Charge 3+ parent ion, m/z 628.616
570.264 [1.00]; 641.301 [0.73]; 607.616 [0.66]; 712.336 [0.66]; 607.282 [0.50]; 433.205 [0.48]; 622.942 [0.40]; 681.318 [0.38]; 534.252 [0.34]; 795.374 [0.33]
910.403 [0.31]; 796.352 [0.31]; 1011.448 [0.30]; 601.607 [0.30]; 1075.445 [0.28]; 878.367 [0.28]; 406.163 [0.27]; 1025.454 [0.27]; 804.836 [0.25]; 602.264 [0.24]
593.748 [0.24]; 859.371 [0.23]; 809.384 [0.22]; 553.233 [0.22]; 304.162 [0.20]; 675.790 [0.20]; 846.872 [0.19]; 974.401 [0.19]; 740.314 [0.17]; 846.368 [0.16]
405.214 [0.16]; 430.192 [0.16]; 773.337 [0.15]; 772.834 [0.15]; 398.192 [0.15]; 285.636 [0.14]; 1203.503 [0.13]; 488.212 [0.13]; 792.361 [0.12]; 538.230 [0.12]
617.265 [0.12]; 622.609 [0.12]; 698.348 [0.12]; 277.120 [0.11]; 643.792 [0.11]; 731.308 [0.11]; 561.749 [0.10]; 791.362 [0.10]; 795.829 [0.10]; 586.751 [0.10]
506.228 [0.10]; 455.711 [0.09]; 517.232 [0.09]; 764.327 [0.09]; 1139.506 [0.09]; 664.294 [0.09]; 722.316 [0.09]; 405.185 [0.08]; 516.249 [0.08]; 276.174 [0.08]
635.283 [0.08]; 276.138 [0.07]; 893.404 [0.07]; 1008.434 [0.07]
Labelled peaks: 304.162 y2, 433.205 y3, 570.264 y4, 285.636 y4^2, 641.301 y5, 712.336 y6, 859.371 y7, 430.192 y7^2, 974.401 y8, 1075.445 y9, 538.230 y9^2, 1203.503 y10, 602.264 y10^2, 675.790 y11^2, 740.314 y12^2, 804.836 y13^2, 878.367 y14^2, 276.174 b2, 405.214 b3, 534.252 b4, 681.318 b5, 809.384 b6, 455.711 b7^2, 1025.454 b8, 586.751 b9^2, 553.233 y4-NH3, 277.120 y4-NH3^2, 795.374 y7-CH4SO, 398.192 y7-CH4SO^2, 910.403 y8-CH4SO, 1011.448 y9-CH4SO, 506.228 y9-CH4SO^2, 1139.506 y10-CH4SO, 593.748 y10-NH3^2, 643.792 y11-CH4SO^2, 731.308 y12-H2O^2, 772.834 y13-CH4SO^2, 795.829 y13-H2O^2, 516.249 b4-H2O, 517.232 b4-NH3, 664.294 b5-NH3, 791.362 b6-H2O, 792.361 b6-NH3, 893.404 b7-NH3, 1008.434 b8-NH3, 846.368 b14-H2O^2, 607.282 parent-CH4SO^3, 622.609 parent-H2O^3, 622.942 parent-NH3^3, 406.163 int. FEE, 607.616 parent-CH4SO^3 iso1, 773.337 y13-CH4SO^2 iso1, 846.872 b14-H2O^2 iso1
Potential peptides:
1. KFEEFQTDM(+15.99)AAHEER - 99%
Mods: oxidation on M9 | Calculated mass: 1882.8156 Da | Cleavages seen: 13 of 14 | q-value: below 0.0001 | Protein match: Spectrin alpha chain, non-erythrocytic 1 (SPTAN1, Q13813) | Position in protein: 190-204 | Species: Homo sapiens

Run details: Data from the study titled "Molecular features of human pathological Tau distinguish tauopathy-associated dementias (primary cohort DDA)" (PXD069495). The biological material was derived from Homo sapiens. Sample conditions: material: cerebral cortex; clinical group: Alzheimer disease; extract: sarkosyl-insoluble fraction. Proteolytic enzyme: trypsin. The peptides were measured on timsTOF Pro.